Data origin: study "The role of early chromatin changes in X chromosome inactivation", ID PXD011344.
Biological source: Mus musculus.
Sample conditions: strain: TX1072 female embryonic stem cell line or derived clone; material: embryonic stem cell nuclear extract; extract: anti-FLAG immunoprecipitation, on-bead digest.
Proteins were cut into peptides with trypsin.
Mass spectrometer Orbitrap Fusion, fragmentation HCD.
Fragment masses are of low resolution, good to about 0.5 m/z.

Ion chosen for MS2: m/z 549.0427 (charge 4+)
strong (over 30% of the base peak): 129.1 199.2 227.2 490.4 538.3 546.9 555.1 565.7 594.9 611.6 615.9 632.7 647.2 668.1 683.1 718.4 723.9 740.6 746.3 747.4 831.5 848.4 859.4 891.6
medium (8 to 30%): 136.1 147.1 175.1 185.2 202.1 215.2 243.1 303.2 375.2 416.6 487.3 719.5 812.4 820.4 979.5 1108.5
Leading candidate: KMEEEVLLLEDQNSKFIK
Confidence: 0.90
Molecular formula: C97H161N23O32S
Calculated monoisotopic mass: 2192.1399 Da
Precursor mass error: +0.8 ppm
From protein: Myosin-10 (Myh10, Q61879)
Precursor neutral mass: 2192.142 Da
Peak assignments: 147.1 y(1), 979.5 y(8), 490.4 y(8) 2+, 1108.5 y(9), 555.1 y(9) 2+, 611.6 y(10) 2+, 668.1 y(11) 2+, 647.2 b(5), 746.3 b(6), 859.4 b(7), 129.1 y(1)-H2O, 243.1 b(2)-NH3 or y(2)-NH3, 747.4 b(6) iso1